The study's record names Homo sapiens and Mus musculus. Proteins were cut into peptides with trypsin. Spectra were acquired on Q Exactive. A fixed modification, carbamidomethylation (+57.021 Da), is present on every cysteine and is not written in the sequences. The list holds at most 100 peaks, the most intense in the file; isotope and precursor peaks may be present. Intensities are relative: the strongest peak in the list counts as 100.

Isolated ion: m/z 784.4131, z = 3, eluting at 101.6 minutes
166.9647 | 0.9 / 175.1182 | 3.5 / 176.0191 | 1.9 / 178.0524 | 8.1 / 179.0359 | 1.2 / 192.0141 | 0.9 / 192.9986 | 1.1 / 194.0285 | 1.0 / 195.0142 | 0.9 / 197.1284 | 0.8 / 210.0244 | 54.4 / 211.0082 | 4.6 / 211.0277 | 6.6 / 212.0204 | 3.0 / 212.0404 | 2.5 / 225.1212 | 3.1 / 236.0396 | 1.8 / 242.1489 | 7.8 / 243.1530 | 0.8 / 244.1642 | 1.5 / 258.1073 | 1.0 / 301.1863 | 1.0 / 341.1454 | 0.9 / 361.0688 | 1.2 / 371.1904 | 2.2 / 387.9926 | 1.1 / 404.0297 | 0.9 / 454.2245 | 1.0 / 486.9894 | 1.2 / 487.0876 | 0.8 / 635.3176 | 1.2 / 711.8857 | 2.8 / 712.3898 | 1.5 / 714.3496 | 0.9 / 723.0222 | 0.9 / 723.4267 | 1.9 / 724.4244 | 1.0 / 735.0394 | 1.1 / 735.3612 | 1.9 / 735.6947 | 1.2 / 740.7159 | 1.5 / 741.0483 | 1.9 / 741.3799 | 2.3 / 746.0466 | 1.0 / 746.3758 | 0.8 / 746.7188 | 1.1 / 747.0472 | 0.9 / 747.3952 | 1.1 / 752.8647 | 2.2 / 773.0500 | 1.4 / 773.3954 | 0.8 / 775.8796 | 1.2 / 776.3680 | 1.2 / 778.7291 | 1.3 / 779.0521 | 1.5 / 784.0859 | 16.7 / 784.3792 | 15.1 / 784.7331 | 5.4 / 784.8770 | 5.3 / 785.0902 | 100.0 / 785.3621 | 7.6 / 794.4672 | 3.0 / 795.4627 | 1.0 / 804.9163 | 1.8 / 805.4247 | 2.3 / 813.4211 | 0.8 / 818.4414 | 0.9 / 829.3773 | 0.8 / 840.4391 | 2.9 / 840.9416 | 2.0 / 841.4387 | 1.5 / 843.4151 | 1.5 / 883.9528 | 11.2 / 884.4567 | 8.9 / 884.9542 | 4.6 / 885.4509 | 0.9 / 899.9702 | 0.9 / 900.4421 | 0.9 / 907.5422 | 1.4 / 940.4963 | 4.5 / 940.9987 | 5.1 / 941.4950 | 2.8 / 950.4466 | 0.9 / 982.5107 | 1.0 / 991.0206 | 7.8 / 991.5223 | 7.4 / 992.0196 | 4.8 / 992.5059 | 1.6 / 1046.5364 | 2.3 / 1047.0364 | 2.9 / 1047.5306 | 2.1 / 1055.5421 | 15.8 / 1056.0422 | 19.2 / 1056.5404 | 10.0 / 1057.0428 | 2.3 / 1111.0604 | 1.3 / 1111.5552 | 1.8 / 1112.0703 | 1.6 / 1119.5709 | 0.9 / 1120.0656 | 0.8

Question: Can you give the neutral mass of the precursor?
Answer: 2350.217 Da, which is the difference m/z − 1.00728 multiplied by 3.

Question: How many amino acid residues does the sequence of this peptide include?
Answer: 22 residues in total.

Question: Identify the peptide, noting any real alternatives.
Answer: LQETLSAADRCGAALAGHQLIR
Reliability: very high, 99%

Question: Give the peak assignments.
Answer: 175.1182: y1; 225.1212: b2-NH3; 242.1489: b2; 243.1530: b2 isotope; 258.1073: AAD internal; 371.1904: b3; 454.2245: b4-H2O; 711.8857: y13^2+; 712.3898: y13^2+ isotope; 723.4267: y6; 724.4244: y6 isotope; 746.7188: y21^3+; 747.0472: y21^3+ isotope; 778.7291: parent-NH3^3+; 794.4672: y7; 804.9163: y15^2+; 805.4247: y15^2+ isotope; 840.4391: y16^2+; 840.9416: y16^2+ isotope; 841.4387: y16^2+ 2nd isotope; 843.4151: b17^2+; 883.9528: y17^2+; 884.4567: y17^2+ isotope; 884.9542: y17^2+ 2nd isotope; 885.4509: y17^2+ 3rd isotope; 907.5422: y8; 940.4963: y18^2+; 940.9987: y18^2+ isotope; 941.4950: y18^2+ 2nd isotope; 982.5107: y19-NH3^2+; 991.0206: y19^2+; 991.5223: y19^2+ isotope; 992.0196: y19^2+ 2nd isotope; 1046.5364: y20-H2O^2+; 1047.0364: y20-H2O^2+ isotope; 1047.5306: y20-H2O^2+ 2nd isotope; 1055.5421: y20^2+; 1056.0422: y20^2+ isotope; 1056.5404: y20^2+ 2nd isotope; 1057.0428: y20^2+ 3rd isotope; 1111.0604: y21-NH3^2+; 1111.5552: y21-NH3^2+ isotope; 1119.5709: y21^2+; 1120.0656: y21^2+ isotope